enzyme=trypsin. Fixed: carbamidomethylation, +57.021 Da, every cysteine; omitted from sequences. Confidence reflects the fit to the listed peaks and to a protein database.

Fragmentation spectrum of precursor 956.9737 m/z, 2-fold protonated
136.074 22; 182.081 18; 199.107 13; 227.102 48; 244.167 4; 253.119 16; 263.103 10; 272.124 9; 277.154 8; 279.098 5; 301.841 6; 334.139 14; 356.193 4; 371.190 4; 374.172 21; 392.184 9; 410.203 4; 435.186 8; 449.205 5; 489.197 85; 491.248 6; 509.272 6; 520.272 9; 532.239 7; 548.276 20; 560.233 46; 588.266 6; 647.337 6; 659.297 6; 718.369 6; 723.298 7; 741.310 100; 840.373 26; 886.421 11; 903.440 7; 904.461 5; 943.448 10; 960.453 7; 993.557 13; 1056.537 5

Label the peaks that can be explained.
182.081 y1, 253.119 y2, 741.310 y6, 840.373 y7, 272.124 b3, 435.186 b4, 548.276 b5, 647.337 b6, 718.369 b7, 903.440 b9, 723.298 y6-H2O, 886.421 b9-NH3, 943.448 b10-NH3, 1056.537 b11-NH3, 520.272 a5, 199.107 internal PE-CO, 227.102 internal PE, 263.103 internal FD, 277.154 internal YL, 279.098 internal DY, 334.139 internal FDA, 356.193 internal VANA, 374.172 internal PEF, 392.184 internal DYL, 489.197 internal PEFD, 491.248 internal VDYL, 560.233 internal PEFDA, 136.074 immonium Y

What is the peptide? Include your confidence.
1. GVDYLVANAGIVPEFDAY [0.99]

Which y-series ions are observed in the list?
y1, y2, y6 and y7.